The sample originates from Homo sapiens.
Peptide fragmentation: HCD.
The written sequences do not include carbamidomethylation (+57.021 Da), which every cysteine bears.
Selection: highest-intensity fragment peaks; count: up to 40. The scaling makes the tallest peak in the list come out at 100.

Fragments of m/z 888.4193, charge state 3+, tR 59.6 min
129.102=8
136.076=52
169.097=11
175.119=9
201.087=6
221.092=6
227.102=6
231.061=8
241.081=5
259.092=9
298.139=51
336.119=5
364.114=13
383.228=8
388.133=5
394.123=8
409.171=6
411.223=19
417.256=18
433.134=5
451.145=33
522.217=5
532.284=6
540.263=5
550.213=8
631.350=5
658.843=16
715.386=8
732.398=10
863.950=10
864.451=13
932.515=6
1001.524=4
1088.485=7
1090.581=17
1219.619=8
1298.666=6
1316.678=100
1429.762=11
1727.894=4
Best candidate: DDYGVEEEPAELPEGTSLTVDNKR (99%)
Formula: C112H175N29O46 | Theoretical neutral mass: 2662.2246 Da | Mass error: +4.3 ppm | Cleavages seen: 15 of 23 | Species: Homo sapiens | Measured neutral mass: 2662.236 Da
What each peak is: imm(Y) = 136.076, int. PA = 169.097, y1 = 175.119, int. AE = 201.087, int. YG = 221.092, int. EP = 227.102, b2 = 231.061, int. EE-H2O = 241.081, int. EE = 259.092, int. EPA = 298.139, int. DYG = 336.119, int. EEE = 388.133, b3 = 394.123, int. PAEL = 411.223, y3 = 417.256, b4-H2O = 433.134, b4 = 451.145, a5 = 522.217, y4 = 532.284, b5 = 550.213, y5 = 631.350, y12 2+ = 658.843, y13 2+ = 715.386, y6 = 732.398, y16 2+ = 863.950, y16 2+ iso1 = 864.451, y8 = 932.515, y10 = 1090.581, y11 = 1219.619, y12-H2O = 1298.666, y12 = 1316.678, y13 = 1429.762